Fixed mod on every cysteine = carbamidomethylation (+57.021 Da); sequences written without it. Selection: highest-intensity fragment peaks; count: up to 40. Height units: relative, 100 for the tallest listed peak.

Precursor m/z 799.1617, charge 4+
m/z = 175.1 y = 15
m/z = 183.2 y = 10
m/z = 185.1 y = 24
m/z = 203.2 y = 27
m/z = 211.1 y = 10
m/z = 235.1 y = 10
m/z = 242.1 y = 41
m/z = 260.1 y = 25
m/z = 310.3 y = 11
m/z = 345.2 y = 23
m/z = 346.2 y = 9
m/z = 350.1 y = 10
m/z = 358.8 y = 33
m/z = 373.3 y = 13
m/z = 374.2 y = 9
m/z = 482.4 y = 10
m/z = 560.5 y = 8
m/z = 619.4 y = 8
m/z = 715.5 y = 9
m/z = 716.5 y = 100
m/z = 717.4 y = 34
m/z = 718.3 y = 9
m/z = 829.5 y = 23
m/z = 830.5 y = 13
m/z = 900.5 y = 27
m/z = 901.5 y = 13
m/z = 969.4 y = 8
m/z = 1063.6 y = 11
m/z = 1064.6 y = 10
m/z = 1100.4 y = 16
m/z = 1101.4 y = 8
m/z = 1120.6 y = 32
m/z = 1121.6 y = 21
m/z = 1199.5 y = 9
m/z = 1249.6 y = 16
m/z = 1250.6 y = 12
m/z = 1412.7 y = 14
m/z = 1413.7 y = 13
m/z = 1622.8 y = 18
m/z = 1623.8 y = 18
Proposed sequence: TTGIVMDSGDGVTHTVPIYEGYALPHAILR[Label:13C(6)15N(4)]
Certainty: 0.99
Modifications: a heavy SILAC label on R30 | Calculated mass: 3192.6153 Da | Share of listed intensity explained: 82%
Labelled peaks:
175.1,a2
185.1,y1
203.2,b2
242.1,b3-H2O
260.1,b3
310.3,y5(2+)
345.2,a4
358.8,y6(2+)
373.3,b4
482.4,y4
619.4,y5
716.5,y6
717.4,y6 13C
829.5,y7
830.5,y7 13C
900.5,y8
901.5,y8 13C
1063.6,y9
1120.6,y10
1121.6,y10 13C
1249.6,y11
1250.6,y11 13C
1412.7,y12
1413.7,y12 13C
1622.8,y14
1623.8,y14 13C

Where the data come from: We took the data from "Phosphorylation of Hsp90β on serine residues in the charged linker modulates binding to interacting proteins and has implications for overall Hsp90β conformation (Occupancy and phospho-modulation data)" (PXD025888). Organism: Homo sapiens. The peptides were measured on Orbitrap Fusion. Fragment tolerance: 0.5 m/z.